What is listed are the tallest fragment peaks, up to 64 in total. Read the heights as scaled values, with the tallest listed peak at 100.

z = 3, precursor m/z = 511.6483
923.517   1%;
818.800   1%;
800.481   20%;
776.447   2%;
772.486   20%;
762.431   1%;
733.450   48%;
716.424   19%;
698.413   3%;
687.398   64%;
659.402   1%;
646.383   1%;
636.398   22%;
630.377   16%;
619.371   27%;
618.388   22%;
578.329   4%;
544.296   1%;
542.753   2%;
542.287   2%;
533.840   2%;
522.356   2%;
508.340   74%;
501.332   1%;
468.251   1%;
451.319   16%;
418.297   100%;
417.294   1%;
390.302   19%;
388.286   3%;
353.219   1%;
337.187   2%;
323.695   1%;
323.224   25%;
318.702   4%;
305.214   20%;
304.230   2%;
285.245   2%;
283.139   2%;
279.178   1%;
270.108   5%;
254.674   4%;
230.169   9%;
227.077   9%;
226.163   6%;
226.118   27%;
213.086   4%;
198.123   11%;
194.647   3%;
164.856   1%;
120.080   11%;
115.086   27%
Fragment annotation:
| m/z | ion |
|---|---|
| 198.123 | PQ-CO internal |
| 213.086 | PD internal |
| 226.118 | PQ internal |
| 226.163 | y1 2+ |
| 254.674 | y2 2+ |
| 270.108 | PDG internal |
| 283.139 | PQG internal |
| 305.214 | tag ion |
| 318.702 | y3 2+ |
| 390.302 | a1 |
| 418.297 | b1 |
| 451.319 | y1 |
| 508.340 | y2 |
| 618.388 | y3-H2O |
| 619.371 | y3-NH3 |
| 630.377 | b3 |
| 636.398 | y3 |
| 659.402 | a4 |
| 687.398 | b4 |
| 716.424 | y4-NH3 |
| 733.450 | y4 |
| 772.486 | a5 |
| 800.481 | b5 |
Hits: {"[TMTpro]-LPDGLPQGK[TMTpro]": "confident"}
Modifications: a TMTpro tag on the N-terminus and a TMTpro tag on K9; Monoisotopic mass: 1531.9219 Da; Mass error: +0.7 ppm; Share of listed intensity explained: 82%; Cleavages seen: 7 of 8; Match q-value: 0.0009; Precursor neutral mass: 1531.923 Da; Order not fixed by the main ion series: P2-D3

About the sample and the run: enzyme=trypsin. Run on Orbitrap Exploris 480. The software merged each recognised isotope cluster into one peak at charge 1.